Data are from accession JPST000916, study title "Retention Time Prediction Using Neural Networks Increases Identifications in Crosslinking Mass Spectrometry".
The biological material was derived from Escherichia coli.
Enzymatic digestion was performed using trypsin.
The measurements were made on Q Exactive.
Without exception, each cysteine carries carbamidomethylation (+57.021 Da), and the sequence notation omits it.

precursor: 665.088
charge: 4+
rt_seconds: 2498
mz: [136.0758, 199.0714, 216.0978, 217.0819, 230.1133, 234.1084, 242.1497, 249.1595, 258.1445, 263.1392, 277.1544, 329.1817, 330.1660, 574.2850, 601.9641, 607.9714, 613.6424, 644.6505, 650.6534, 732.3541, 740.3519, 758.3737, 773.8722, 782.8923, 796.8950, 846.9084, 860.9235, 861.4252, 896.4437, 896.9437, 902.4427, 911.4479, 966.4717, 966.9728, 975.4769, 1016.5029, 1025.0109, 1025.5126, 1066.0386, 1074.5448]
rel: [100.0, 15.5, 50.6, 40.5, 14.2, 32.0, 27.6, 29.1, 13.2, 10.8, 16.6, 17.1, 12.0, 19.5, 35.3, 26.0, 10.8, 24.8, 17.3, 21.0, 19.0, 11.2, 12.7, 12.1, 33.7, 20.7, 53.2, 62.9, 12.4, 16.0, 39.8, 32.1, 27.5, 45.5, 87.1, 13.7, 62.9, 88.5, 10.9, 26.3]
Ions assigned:
136.0758  immonium Y
216.0978  y_2-H2O
217.0819  y_2-NH3
230.1133  internal QT
234.1084  y_2
242.1497  internal LQ
249.1595  internal YL-CO
258.1445  b_3
263.1392  internal VY
277.1544  internal YL
329.1817  y_3-H2O
330.1660  y_3-NH3
574.2850  b_17^3
607.9714  b_18^3
650.6534  b_19^3
740.3519  b_15^2
796.8950  b_16^2
860.9235  b_17^2
861.4252  b_17^2 isotope
902.4427  b_18-H2O^2
911.4479  b_18^2
966.4717  b_19-H2O^2
966.9728  b_19-H2O^2 isotope
975.4769  b_19^2
1016.5029  b_20-NH3^2
1025.0109  b_20^2
1025.5126  b_20^2 isotope
1066.0386  b_21-NH3^2
1074.5448  b_21^2
Best match: SGIGGADGKHGLHEYLQTQVVYLQS (fairly confident, 90%)
Mods: none | Molecular formula: C117H181N33O38 | Monoisotopic mass: 2656.3245 Da | Explained intensity: 84% | Bond coverage: 9 of 24 | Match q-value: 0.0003 | Protein: Lactaldehyde dehydrogenase (aldA, P25553) | Protein's organism: Escherichia coli | Order not fixed by the main ion series: S1-I3, G4-Y15, Y22-L23, Q24-S25